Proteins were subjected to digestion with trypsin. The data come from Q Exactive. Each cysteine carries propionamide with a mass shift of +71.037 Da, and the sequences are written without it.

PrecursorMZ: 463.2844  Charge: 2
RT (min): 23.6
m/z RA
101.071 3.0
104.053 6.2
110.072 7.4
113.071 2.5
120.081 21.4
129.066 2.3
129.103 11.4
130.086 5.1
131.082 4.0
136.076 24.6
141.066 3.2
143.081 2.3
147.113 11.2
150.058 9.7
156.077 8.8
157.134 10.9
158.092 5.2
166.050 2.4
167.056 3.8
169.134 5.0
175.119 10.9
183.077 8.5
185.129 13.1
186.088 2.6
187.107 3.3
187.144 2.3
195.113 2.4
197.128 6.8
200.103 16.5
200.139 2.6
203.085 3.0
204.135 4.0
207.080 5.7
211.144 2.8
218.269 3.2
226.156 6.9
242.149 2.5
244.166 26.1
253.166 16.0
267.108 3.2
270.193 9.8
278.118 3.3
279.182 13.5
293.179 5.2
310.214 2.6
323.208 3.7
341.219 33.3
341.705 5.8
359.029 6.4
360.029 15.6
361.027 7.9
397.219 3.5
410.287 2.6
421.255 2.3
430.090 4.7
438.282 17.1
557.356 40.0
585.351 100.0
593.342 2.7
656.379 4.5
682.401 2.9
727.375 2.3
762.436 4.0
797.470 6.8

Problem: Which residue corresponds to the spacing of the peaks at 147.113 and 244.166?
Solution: The spacing of 97.053 matches proline (P), whose residue mass is 97.053.

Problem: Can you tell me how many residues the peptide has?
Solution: 8 residues in total.

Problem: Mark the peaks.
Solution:
147.11  y1+ +K
244.17  y2+ +P
341.22  y3+ +P
656.38  y6+ +PAF
270.19  b2+ +LR
438.28  b4+ +PA
585.35  b5+ +F
293.18  b5++
682.40  b6+ +P
341.71  b6++
129.10  y1-H2O+
130.09  y1-NH3+
226.16  y2-H2O+
323.21  y3-H2O+
253.17  b2-NH3+
421.26  b4-NH3+
762.44  b7-NH3+
410.29  a4+
557.36  a5+
195.11  int PP
120.08  F immonium

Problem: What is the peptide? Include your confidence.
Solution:
* LRPAFPPK - very high

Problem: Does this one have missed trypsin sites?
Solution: No site was missed.

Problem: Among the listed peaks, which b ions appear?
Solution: b2, b4, b5 and b6.

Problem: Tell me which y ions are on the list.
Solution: y1, y2, y3 and y6.

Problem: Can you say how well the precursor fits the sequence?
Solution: Calculation gives m/z 463.2845, hence an error of -0.3 ppm.